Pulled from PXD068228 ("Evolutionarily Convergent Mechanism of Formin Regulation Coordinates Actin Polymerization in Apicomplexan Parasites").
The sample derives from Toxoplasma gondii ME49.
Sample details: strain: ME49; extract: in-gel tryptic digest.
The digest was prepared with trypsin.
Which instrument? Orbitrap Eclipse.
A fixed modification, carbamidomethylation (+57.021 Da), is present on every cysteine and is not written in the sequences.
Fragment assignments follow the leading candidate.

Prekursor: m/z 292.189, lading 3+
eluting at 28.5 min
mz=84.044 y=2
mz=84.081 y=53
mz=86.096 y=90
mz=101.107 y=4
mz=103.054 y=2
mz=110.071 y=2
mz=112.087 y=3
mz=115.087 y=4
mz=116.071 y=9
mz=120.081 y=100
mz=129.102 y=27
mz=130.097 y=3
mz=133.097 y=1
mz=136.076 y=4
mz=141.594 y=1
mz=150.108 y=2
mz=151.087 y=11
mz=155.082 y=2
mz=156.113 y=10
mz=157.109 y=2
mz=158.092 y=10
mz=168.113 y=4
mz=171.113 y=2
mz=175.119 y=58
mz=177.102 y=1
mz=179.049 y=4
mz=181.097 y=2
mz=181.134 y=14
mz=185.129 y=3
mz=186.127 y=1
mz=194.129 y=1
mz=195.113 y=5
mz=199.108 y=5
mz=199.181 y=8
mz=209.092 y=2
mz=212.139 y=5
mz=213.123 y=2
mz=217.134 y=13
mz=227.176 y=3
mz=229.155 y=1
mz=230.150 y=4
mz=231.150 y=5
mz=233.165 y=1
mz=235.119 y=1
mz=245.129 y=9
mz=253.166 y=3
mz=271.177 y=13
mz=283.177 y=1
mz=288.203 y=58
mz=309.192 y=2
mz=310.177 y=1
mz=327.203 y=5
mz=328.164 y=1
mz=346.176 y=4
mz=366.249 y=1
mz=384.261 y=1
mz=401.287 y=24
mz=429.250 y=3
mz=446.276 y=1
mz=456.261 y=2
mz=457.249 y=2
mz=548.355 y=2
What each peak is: 175.119 y1 +R, 288.203 y2 +I, 401.287 y3 +I, 548.355 y4 +F, 230.150 b2 +KT, 327.203 b3 +P, 157.109 y1-H2O, 158.092 y1-NH3, 271.177 y2-NH3, 384.261 y3-NH3, 212.139 b2-H2O, 213.123 b2-NH3, 309.192 b3-H2O, 310.177 b3-NH3, 456.261 b4-H2O, 457.249 b4-NH3, 101.107 a1, 171.113 int. TP-CO, 181.097 int. TP-H2O, 199.108 int. TP, 199.181 int. II-CO, 217.134 int. PF-CO, 227.176 int. II, 245.129 int. PF, 328.164 int. TPF-H2O, 346.176 int. TPF, 84.081 Imm-K-NH3, 86.096 Imm-L/I, 112.087 Imm-R-NH3, 120.081 Imm-F
Best match: KTPFIIR (very strong)
Elemental formula: C42H71N11O9
Calculated monoisotopic mass: 873.5436 Da
Bonds covered: 5 of 6
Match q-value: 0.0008
Protein match: Myosin-A (O00934)
Precursor neutral mass: 873.545 Da